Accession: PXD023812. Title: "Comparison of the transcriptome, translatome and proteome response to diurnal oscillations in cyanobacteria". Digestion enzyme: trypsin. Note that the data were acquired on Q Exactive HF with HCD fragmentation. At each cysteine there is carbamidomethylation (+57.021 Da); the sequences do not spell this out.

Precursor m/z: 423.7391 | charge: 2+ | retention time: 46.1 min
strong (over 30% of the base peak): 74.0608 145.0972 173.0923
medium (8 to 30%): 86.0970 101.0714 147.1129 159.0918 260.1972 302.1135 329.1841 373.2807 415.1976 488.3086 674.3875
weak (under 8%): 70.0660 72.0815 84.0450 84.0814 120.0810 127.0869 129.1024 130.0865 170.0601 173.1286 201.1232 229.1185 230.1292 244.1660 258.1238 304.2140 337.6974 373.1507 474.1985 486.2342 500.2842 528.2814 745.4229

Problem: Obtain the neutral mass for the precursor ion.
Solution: 845.464 Da, obtained as 2 × (m/z − 1.00728).

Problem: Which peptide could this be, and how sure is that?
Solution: TAWDLLK (confident, 99%)

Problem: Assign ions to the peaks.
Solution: a1 74.0608, imm. K-NH3 84.0814, imm. L/I 86.0970, y1-H2O 129.1024, y1-NH3 130.0865, a2 145.0972, y1 147.1129, imm. W 159.0918, b2 173.0923, internal DL-CO 201.1232, internal DL 229.1185, internal AW-CO 230.1292, internal AW 258.1238, y2 260.1972, internal WD 302.1135, y5-NH3^2 329.1841, y5^2 337.6974, internal AWD 373.1507, y3 373.2807, internal WDL 415.1976, b4 474.1985, internal AWDL 486.2342, y4 488.3086, internal WDLL 528.2814, y5 674.3875, y6 745.4229

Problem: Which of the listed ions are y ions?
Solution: y1, y2, y3, y4, y5 and y6.

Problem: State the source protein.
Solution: Anthranilate synthase component 1 (trpE, P20170), residues 401 to 407.